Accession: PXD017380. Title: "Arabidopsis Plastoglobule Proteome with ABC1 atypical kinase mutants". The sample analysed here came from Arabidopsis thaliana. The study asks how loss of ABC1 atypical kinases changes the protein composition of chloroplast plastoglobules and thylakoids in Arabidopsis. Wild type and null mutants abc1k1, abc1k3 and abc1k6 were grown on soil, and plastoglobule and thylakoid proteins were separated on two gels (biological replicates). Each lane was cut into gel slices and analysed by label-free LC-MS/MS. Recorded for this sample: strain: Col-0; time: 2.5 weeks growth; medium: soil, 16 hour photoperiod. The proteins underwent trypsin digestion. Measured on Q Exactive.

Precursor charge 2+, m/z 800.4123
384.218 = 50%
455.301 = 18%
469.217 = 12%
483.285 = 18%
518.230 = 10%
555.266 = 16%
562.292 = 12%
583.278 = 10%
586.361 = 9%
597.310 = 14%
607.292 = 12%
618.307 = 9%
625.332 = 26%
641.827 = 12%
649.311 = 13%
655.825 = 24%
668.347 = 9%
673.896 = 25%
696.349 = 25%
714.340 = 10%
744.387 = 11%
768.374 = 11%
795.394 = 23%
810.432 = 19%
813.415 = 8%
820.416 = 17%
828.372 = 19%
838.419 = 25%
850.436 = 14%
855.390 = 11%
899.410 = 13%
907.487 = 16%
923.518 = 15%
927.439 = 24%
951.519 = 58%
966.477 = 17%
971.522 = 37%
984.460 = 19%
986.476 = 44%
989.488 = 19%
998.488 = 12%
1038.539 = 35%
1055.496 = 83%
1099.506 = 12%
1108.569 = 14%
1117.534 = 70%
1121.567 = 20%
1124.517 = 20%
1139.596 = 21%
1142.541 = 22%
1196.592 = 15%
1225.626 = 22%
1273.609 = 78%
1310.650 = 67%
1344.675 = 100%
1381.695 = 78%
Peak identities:
562.292 → y7
649.311 → y8 +S
986.476 → y11 +SHI
1117.534 → y12 +M
1273.609 → y14 +GV
1344.675 → y15 +A
384.218 → b5
483.285 → b6 +V
838.419 → b9 +MSH
951.519 → b10 +I
1038.539 → b11 +S
1139.596 → b12 +T
1196.592 → b13 +G
1310.650 → b15 +GG
655.825 → b15++
1381.695 → b16 +A
744.387 → y9-H2O
1099.506 → y12-H2O
820.416 → b9-H2O
1121.567 → b12-H2O
618.307 → b14-H2O++
810.432 → a9
469.217 → MSHI internal
Call: VGVAGVMSHISTGGGASL (prob. 99%)
Elemental formula: C67H114N20O23S | Calculated monoisotopic mass: 1598.8086 Da | Precursor mass error: +0.9 ppm | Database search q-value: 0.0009 | Cleavage: one end was not made by the enzyme | Stretches of unproven order: V1-V3, S8-H9, S17-L18